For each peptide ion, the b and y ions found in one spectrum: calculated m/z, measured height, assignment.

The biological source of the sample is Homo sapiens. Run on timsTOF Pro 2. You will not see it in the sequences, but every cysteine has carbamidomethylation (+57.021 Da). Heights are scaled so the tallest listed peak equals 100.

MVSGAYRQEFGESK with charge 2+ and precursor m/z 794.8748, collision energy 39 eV
BEGIN PEAKS
234.145 87 "y2"
420.209 75 "y4"
567.277 100 "y5"
696.320 70 "y6"
765.371 40 "b7"
1022.472 57 "b9"
1169.541 42 "b10"
1226.562 19 "b11"
END PEAKS

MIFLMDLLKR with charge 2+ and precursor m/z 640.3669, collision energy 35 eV
BEGIN PEAKS
392.200 33 "b3"
416.298 43 "y3"
505.284 22 "b4"
529.382 52 "y4"
644.409 43 "y5"
751.352 19 "b6"
775.449 32 "y6"
888.534 52 "y7"
977.520 28 "b8"
1035.602 100 "y8"
1148.686 19 "y9"
END PEAKS

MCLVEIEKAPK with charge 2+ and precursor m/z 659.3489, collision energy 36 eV
BEGIN PEAKS
244.166 54 "y2"
292.078 71 "b2"
315.203 21 "y3"
405.162 100 "b3"
443.298 23 "y4"
504.231 19 "b4"
572.340 22 "y5"
633.273 22 "b5"
685.424 41 "y6"
814.467 86 "y7"
875.400 19 "b7"
913.535 10 "y8"
1026.619 50 "y9"
1074.532 21 "b9"
1186.650 9 "y10"
END PEAKS

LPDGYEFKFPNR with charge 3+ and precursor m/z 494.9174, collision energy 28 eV
BEGIN PEAKS
289.162 10 "y2"
326.171 11 "b3"
331.193 31 "y5^2"
383.193 9 "b4"
386.215 93 "y3"
469.248 11 "y7^2"
533.283 100 "y4"
546.256 2 "b5"
550.780 33 "y8^2"
579.291 33 "y9^2"
636.804 49 "y10^2"
661.378 41 "y5"
675.298 12 "b6"
685.330 31 "y11^2"
808.446 31 "y6"
822.367 5 "b7"
937.489 13 "y7"
1100.552 17 "y8"
1157.574 7 "y9"
1272.601 11 "y10"
END PEAKS

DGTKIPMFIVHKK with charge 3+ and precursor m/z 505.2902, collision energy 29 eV
BEGIN PEAKS
274.103 23 "b3"
275.208 43 "y2"
312.713 41 "y5^2"
386.247 32 "y6^2"
402.198 29 "b4"
412.267 100 "y3"
500.294 47 "y8^2"
511.335 62 "y4"
515.282 88 "b5"
556.836 17 "y9^2"
612.335 22 "b6"
624.419 41 "y5"
743.376 56 "b7"
771.488 35 "y6"
890.444 37 "b8"
902.528 15 "y7"
999.581 33 "y8"
1003.528 24 "b9"
1102.597 17 "b10"
END PEAKS

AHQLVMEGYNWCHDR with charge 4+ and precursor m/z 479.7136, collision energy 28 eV
BEGIN PEAKS
290.146 71 "y2"
337.162 100 "b3"
450.246 54 "b4"
549.314 38 "b5"
587.235 55 "y4"
680.355 99 "b6"
773.315 97 "y5"
887.358 16 "y6"
1107.443 35 "y8"
END PEAKS

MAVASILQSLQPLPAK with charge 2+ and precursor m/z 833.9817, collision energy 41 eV
BEGIN PEAKS
203.085 12 "b2"
302.153 52 "b3"
315.203 100 "y3"
428.287 22 "y4"
460.222 50 "b5"
525.340 9 "y5"
653.398 48 "y6"
686.391 10 "b7"
766.482 41 "y7"
853.514 26 "y8"
981.573 34 "y9"
1094.657 22 "y10"
1207.741 10 "y11"
1294.773 26 "y12"
1365.810 21 "y13"
END PEAKS

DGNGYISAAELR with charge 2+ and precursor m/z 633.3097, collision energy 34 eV
BEGIN PEAKS
287.099 11 "b3"
288.203 13 "y2"
344.120 9 "b4"
417.246 22 "y3"
488.283 28 "y4"
507.183 20 "b5"
559.320 42 "y5"
620.267 4 "b6"
646.352 100 "y6"
759.436 21 "y7"
922.499 4 "y8"
979.521 25 "y9"
END PEAKS

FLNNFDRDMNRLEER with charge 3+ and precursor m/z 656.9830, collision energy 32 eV
BEGIN PEAKS
375.203 9 "b3"
474.240 100 "y7^2"
489.246 39 "b4"
546.288 19 "y4"
577.258 40 "b9^2"
609.804 26 "y9^2"
636.314 13 "b5"
712.330 22 "b11^2"
751.341 10 "b6"
833.394 78 "b13^2"
END PEAKS

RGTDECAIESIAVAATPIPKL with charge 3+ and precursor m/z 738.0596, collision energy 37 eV
BEGIN PEAKS
260.197 4 "y2"
315.178 17 "b3"
357.250 100 "y3"
395.661 46 "b7^2"
452.203 10 "b8^2"
470.334 33 "y4"
516.724 46 "b9^2"
559.247 17 "b5"
560.240 21 "b10^2"
567.386 29 "y5"
616.782 20 "b11^2"
652.301 35 "b12^2"
668.434 19 "y6"
719.278 17 "b6"
739.471 30 "y7"
790.315 28 "b7"
810.508 20 "y8"
823.396 11 "b16^2"
903.399 5 "b8"
909.577 31 "y9"
980.614 18 "y10"
1032.442 12 "b9"
1093.698 5 "y11"
1119.474 10 "b10"
1232.558 9 "b11"
1303.595 5 "b12"
1544.737 5 "b15"
END PEAKS